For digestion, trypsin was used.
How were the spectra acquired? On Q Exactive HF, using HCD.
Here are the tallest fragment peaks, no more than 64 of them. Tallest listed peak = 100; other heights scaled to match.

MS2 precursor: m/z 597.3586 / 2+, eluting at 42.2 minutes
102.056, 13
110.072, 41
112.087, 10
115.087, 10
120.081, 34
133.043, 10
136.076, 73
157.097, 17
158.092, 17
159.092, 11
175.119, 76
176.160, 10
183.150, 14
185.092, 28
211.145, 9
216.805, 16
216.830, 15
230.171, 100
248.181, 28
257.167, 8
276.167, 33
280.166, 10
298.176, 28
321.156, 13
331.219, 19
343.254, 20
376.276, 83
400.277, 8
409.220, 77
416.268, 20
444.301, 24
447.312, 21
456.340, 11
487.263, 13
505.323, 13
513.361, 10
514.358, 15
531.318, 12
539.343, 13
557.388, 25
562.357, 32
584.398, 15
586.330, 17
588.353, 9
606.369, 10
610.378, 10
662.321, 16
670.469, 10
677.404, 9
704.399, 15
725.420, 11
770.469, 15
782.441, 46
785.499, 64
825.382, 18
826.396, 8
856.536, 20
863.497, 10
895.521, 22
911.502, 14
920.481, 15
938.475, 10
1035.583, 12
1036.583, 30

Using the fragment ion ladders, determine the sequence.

In neutral form, the 2+ precursor at m/z 597.3586 has a mass of 1192.703 Da.

The y ions, taken from the C-terminus, build up from water plus a proton (19.018):
y1 175.119: +156.101 = R
y3 409.220: +234.101 = a gap (could be A + Y, or F + S, or H + P, in either order)
y? 863.497: +454.277 = a stretch that the mass alone does not identify
From the final y ion to the whole peptide (MH+): 330.21 = T with the terminal +229.16

b-ion ladder, read starting at the N-terminus, from a single proton (1.007):
b1 331.219: +330.212 = T with the terminal +229.16
b2 444.301: +113.082 = L/I
b3 557.388: +113.087 = L/I
b4 670.469: +113.081 = L/I
b5 785.499: +115.030 = D
b6 856.536: +71.037 = A
The gap from the last b ion to the whole peptide (MH+, less water) is 319.16, which corresponds to a gap (could be R + Y, in either order)

The complement of y 175.119 lies 163.06 from b 856.536: Y

The peptide assignment is [TMT6plex]-TLLLDAYR, for which the calculated mass is 1192.702 Da. The steps do not tell L from I, so the letters chosen there are not shown by the ladders.

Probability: 0.99
Ion assignments: immonium R-NH3 = 112.09 | immonium Y = 136.08 | y1-NH3 = 158.09 | y1 = 175.12 | cleaved tag = 230.17 | y2-NH3 = 321.16 | b1 = 331.22 | y3 = 409.22 | b2 = 444.30 | b3 = 557.39 | precursor-H2O^2+ = 588.35 | b4 = 670.47 | b5 = 785.50 | b6 = 856.54 | y7 = 863.50